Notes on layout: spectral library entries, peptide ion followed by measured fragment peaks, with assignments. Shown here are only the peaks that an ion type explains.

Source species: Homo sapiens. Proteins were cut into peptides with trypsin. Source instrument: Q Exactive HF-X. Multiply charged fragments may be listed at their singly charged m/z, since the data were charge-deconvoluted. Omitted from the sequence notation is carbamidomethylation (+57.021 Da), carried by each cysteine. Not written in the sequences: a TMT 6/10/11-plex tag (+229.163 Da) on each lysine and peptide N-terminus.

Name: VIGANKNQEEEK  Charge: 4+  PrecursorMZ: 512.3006
230.171: 100% intact tag
376.277: 51% y1
499.345: 50% b3
1041.684: 40% b6
329.240: 31% b1
505.319: 28% y2
634.362: 26% y3
570.383: 25% b4
1155.727: 19% b7
1013.690: 18% a6
442.324: 13% b2
301.245: 13% a1
1283.787: 12% b8
102.055: 10% immonium E
487.309: 9% y2-H2O
616.352: 8% y3-H2O
472.309: 8% int NK
763.405: 7% y4
1127.732: 6% a7
542.388: 6% a4
101.071: 6% immonium Q
1255.794: 5% a8
745.394: 4% y4-H2O
684.425: 4% b5
244.158: 3% y2-H2O²⁺
874.439: 3% y5-NH3
Est. probability: 0.99

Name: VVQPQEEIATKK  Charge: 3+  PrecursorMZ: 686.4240
230.171: 100% intact tag
556.367: 49% b3
329.240: 40% b1
428.308: 32% b2
301.245: 26% a1
905.621: 23% y4
376.277: 18% y1
1018.706: 14% y5
1612.942: 14% y10-NH3
834.584: 14% y3
1501.903: 9% y9
355.161: 9% int PQE
1039.566: 9% b7
1276.792: 8% y7
733.536: 7% y2
528.373: 7% a3
484.206: 5% int PQEE
1404.851: 5% y8
101.071: 4% immonium Q
400.314: 4% a2
910.523: 4% b6
1387.826: 4% y8-NH3
102.055: 4% immonium E
1147.747: 4% y6
781.481: 3% b5
Est. probability: 0.99